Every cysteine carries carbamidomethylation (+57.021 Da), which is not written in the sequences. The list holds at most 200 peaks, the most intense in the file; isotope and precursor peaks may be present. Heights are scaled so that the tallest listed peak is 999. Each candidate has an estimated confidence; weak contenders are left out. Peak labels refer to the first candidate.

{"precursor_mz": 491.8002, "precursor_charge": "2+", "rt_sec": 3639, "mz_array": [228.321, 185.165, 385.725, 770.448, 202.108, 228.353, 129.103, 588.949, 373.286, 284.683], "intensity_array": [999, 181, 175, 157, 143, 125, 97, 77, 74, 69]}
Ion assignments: 129.103: y1-H2O, 185.165: a2, 373.286: y3, 385.725: y7++, 770.448: y7
Match: VLPNDAILK
Est. probability: 0.90
Alternatives: none
Modified residues: none; Molecular formula: C45H79N11O13; Calculated mass: 981.5859 Da; Mass error: -0.0 ppm; Organism: Kingella kingae; Measured neutral mass: 981.586 Da; Residues whose order the peaks leave open: V1-L2, P3-A6, I7-K9

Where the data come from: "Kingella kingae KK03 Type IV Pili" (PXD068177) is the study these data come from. Taxonomy: Kingella kingae PYKK081. Pili sheared from plate-grown bacteria, ultracentrifuged and ammonium sulfate precipitated; PreOmics iST in-solution LysC/trypsin digestion; nano UPLC on Orbitrap Exploris 480, data-dependent acquisition; MaxQuant search. Protease used: trypsin. Spectrometer: Orbitrap Exploris 480.